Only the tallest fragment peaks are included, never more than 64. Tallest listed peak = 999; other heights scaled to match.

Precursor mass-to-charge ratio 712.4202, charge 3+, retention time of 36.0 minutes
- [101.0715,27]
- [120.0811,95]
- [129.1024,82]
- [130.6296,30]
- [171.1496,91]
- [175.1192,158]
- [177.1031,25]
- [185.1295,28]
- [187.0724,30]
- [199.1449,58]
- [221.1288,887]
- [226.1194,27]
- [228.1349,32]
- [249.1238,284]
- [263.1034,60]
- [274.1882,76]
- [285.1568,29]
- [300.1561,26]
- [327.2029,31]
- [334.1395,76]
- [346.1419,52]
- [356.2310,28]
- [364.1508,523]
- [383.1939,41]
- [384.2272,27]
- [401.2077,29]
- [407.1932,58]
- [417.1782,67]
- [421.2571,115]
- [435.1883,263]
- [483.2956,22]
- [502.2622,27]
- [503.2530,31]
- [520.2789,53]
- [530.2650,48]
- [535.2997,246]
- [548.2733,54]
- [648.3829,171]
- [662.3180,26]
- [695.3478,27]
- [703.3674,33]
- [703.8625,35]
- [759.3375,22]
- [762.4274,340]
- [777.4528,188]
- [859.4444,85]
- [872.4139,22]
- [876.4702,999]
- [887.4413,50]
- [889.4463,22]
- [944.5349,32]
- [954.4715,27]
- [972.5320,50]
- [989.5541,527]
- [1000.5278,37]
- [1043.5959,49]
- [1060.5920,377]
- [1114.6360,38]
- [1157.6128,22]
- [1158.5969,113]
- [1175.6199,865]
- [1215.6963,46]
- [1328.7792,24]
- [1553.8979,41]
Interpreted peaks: y9 at 944.5349; y10 at 1043.5959; y11 at 1114.6360; y12 at 1215.6963; y13 at 1328.7792; y15 at 1553.8979; y15(2+) at 777.4528; b2 at 199.1449; b4 at 327.2029; b6 at 483.2956; y1-18 at 129.1024; a2 at 171.1496; immonium Q at 101.0715
Ranked matches:
1. VVAGVGVPQLTAVAEVAEVAKK	90%
Mods: none | Formula: C96H167N25O29 | Calculated mass: 2134.2362 Da | Precursor error: +1.2 ppm | Bond coverage: 9 of 21 | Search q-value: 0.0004 | Protein: Inosine-5'-monophosphate dehydrogenase (guaB, Q6M0Y5) | Protein's organism: Methanococcus maripaludis | Order not fixed by the main ion series: A3-G4, V5-G6, P8-Q9, A14-K22

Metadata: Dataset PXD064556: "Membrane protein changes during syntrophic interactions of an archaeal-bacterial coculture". Organisms in this study: Nitratidesulfovibrio vulgaris str. Hildenborough and Methanococcus maripaludis S2. Sample conditions: treatment: monoculture; material: whole cells; medium: CCMA medium, anaerobic, 37 °C; time: stationary phase. Protease for the digest: trypsin. Acquired on Orbitrap Exploris 480 with HCD.